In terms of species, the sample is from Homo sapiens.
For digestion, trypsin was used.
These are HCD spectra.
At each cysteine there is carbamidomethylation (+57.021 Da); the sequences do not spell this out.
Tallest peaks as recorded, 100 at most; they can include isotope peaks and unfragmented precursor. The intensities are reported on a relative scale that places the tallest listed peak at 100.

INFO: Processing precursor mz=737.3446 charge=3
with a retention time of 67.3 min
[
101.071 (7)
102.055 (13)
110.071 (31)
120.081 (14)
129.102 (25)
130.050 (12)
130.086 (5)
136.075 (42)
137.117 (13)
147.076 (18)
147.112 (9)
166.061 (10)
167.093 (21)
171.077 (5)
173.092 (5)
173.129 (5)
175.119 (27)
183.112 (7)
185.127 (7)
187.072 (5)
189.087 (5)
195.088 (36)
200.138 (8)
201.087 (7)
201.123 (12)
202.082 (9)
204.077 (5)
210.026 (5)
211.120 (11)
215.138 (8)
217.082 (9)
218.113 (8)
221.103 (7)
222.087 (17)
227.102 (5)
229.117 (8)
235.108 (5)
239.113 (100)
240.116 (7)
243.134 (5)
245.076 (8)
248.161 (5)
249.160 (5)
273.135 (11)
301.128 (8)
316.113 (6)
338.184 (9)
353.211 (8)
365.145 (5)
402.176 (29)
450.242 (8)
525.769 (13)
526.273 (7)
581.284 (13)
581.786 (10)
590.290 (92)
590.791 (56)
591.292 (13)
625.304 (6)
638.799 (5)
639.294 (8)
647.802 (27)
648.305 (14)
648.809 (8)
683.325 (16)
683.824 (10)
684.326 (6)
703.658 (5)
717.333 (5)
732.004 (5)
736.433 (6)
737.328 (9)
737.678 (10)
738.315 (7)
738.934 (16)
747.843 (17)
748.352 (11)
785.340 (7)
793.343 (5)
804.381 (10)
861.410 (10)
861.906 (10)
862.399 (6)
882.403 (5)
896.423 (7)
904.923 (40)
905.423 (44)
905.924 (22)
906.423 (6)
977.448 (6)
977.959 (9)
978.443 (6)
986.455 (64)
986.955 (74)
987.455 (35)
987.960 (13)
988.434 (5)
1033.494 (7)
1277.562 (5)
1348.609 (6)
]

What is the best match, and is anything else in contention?
THYSNIEAN[Deamidated]ESEEVRQFR - secure, 99%

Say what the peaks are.
101.07,Imm-Q
102.06,Imm-E
110.07,Imm-H
120.08,Imm-F
136.08,Imm-Y
173.09,EA-CO internal
175.12,y1
187.07,AN[Deamidated] internal
189.09,ES-CO internal
201.09,EA internal
201.12,EV-CO internal
202.08,SN internal
211.12,a2
215.14,IE-CO internal
217.08,ES internal
221.10,b2-H2O
229.12,EV internal
239.11,b2
240.12,b2 M+1
243.13,IE internal
245.08,N[Deamidated]E internal
273.14,HY-CO internal
301.13,HY internal
316.11,EAN[Deamidated] internal
353.21,y5 2+
365.15,YSN internal
402.18,b3
450.24,y3
525.77,y8 2+
526.27,y8 2+ M+1
581.28,y9-H2O 2+
581.79,y9-H2O 2+ M+1
590.29,y9 2+
590.79,y9 2+ M+1
591.29,y9 2+ M+2
638.80,y10-H2O 2+
639.29,y10-NH3 2+
647.80,y10 2+
648.31,y10 2+ M+1
648.81,y10 2+ M+2
683.33,y11 2+
683.82,y11 2+ M+1
684.33,y11 2+ M+2
703.66,y17 3+
747.84,y12 2+
748.35,y12 2+ M+1
804.38,y13 2+
861.41,y14 2+
861.91,y14 2+ M+1
904.92,y15 2+
905.42,y15 2+ M+1
905.92,y15 2+ M+2
906.42,y15 2+ M+3
977.45,y16-H2O 2+
977.96,y16-H2O 2+ M+1
986.46,y16 2+
986.96,y16 2+ M+1
987.46,y16 2+ M+2
987.96,y16 2+ M+3
1277.56,y10-NH3
1348.61,y11-NH3